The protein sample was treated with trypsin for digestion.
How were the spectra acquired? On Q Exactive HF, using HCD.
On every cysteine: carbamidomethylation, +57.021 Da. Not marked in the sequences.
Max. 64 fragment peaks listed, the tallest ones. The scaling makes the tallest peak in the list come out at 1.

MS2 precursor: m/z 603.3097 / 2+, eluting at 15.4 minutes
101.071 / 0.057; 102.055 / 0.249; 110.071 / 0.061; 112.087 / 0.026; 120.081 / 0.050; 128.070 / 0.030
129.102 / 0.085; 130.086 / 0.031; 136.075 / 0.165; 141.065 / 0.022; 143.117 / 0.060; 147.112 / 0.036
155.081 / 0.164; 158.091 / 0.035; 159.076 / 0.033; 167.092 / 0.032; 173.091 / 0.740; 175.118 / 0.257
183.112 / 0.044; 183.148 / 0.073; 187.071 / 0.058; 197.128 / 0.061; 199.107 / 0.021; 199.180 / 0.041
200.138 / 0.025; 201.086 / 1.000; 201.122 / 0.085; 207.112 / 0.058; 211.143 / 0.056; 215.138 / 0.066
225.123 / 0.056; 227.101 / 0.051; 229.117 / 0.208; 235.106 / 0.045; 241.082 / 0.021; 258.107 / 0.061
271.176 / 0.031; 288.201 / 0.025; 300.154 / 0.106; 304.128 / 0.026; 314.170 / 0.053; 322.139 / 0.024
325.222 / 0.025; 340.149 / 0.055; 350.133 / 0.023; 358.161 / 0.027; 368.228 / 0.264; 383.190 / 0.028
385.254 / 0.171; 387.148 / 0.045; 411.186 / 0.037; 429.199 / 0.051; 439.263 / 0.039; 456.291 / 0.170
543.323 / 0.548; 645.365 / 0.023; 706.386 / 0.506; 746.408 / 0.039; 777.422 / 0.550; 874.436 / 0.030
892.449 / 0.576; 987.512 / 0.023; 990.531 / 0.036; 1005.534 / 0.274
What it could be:
  AELDAYSAPIR, firm, 99%
Theoretical neutral mass: 1204.6088 Da
Intensity explained: 84%
Backbone bonds with an ion: 9 of 10
Observed mass: 1204.605 Da
Fragment ions: y1 (175.118) | y2 (288.201) | y3 (385.254) | y4 (456.291) | y5 (543.323) | y6 (706.386) | y7 (777.422) | y8 (892.449) | y9 (1005.534) | b2 (201.086) | b3 (314.170) | b4 (429.199) | y1-NH3 (158.091) | y2-NH3 (271.176) | y3-NH3 (368.228) | y4-NH3 (439.263) | y8-H2O (874.436) | b4-H2O (411.186) | a2 (173.091) | internal-SA-H2O (141.065) | internal-SA (159.076) | internal-PI-CO (183.148) | internal-DA (187.071) | internal-LD-CO (201.122) | internal-AY-CO (207.112) | internal-PI (211.143) | internal-LD (229.117) | internal-AY (235.106) | internal-LDA (300.154) | internal-AYS-H2O (304.128) | internal-AYS (322.139) | internal-ELD-H2O (340.149) | internal-DAY (350.133) | internal-ELD (358.161) | imm(E) (102.055) | imm(R-NH3) (112.087) | imm(Y) (136.075)